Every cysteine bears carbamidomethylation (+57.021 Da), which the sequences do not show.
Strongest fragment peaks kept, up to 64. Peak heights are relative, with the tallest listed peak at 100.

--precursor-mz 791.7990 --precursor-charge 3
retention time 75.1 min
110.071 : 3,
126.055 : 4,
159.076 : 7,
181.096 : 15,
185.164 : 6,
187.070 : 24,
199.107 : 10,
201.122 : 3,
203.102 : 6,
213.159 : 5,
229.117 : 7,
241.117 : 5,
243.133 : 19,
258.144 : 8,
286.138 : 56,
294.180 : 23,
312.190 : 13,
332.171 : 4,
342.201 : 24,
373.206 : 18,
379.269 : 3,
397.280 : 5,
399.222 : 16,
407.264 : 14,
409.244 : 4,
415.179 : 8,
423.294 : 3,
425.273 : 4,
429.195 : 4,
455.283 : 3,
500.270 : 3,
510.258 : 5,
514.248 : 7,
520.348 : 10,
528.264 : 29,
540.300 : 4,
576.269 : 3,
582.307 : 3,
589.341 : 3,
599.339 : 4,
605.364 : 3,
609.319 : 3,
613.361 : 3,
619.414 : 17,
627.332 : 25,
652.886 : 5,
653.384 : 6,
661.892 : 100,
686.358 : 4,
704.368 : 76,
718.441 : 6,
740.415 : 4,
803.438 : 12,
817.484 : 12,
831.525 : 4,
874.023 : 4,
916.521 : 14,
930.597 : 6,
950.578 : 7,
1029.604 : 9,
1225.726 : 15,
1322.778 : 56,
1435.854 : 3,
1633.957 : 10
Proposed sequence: DAVIEVIPTLPPVILVPPHPEK, probability 0.99
Bonds covered: 14 of 21
Protein match: Hemicentin-1-like (LOC116303034, A0A6P8IMS7)
Location: 172-193
Observed mass: 2372.375 Da
Order taken from the database: D1-A2, P8-T9, P12-V13, P17-H19, P20-K22
Interpreted peaks:
373.206,y3
704.368,y6
803.438,y7
916.521,y8
1029.604,y9
1225.726,y11
613.361,y11²⁺
1322.778,y12
661.892,y12²⁺
1435.854,y13
1633.957,y15
817.484,y15²⁺
874.023,y16²⁺
187.070,b2
286.138,b3
399.222,b4
528.264,b5
627.332,b6
740.415,b7
686.358,y6-H2O
652.886,y12-H2O²⁺
653.384,y12-NH3²⁺
609.319,b6-H2O
159.076,a2
258.144,a3
500.270,a5
599.339,a6
181.096,int(PT-H2O)
185.164,int(VI-CO)
199.107,int(PT)
201.122,int(EV-CO)
213.159,int(VI)
229.117,int(EV)
243.133,int(IE)
294.180,int(PPV)
312.190,int(IPT)
332.171,int(PPH)
342.201,int(VIE)
407.264,int(LPPV)
409.244,int(PTLP)
423.294,int(PVIL)
425.273,int(IPTL)
455.283,int(IEVI)
520.348,int(PPVIL)
605.364,int(PTLPPV)
619.414,int(PPVILV)
110.071,immonium H

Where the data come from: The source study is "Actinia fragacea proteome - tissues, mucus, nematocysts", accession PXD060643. The sample was prepared from Actinia fragacea. Sample conditions: extract: SDT buffer protein extract, trypsin digest. Peptides were produced with trypsin as the protease. These spectra were measured on Q Exactive HF.